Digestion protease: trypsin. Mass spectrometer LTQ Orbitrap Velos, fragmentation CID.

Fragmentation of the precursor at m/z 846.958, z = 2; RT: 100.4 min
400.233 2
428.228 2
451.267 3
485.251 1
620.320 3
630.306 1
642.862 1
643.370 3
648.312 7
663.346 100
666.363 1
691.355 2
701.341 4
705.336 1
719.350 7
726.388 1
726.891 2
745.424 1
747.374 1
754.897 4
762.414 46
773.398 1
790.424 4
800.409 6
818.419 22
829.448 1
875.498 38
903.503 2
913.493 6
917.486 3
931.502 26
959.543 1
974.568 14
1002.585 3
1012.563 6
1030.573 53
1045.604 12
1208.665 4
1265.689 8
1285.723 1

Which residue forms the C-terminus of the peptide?
Arginine [R].

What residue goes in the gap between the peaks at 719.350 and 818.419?
That is a gap of 99.069, so it matches valine (V) (residue mass 99.068).

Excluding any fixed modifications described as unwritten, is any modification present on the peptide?
Nope.

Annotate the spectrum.
663.35: y5
1030.57: b10
762.41: y6
875.50: y7
931.50: b9
818.42: b8
974.57: y8
1045.60: y9
1265.69: y11
719.35: b7
648.31: b6
1012.56: b10-H2O
800.41: b8-H2O
913.49: b9-H2O
754.90: y13++
1208.67: y10
701.34: b7-H2O
790.42: a8
620.32: a6
451.27: y3
400.23: a4
428.23: b4
691.36: a7
903.50: a9
726.89: y12++ isotope
630.31: b6-H2O
726.39: y12++
485.25: b5

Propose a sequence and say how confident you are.
LAGWGYAVLVPDLYR
Confidence: almost certain, 99%

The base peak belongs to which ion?
The peak at m/z 663.346 comes from y5, that is, the last 5 residues (PDLYR), charge 1+.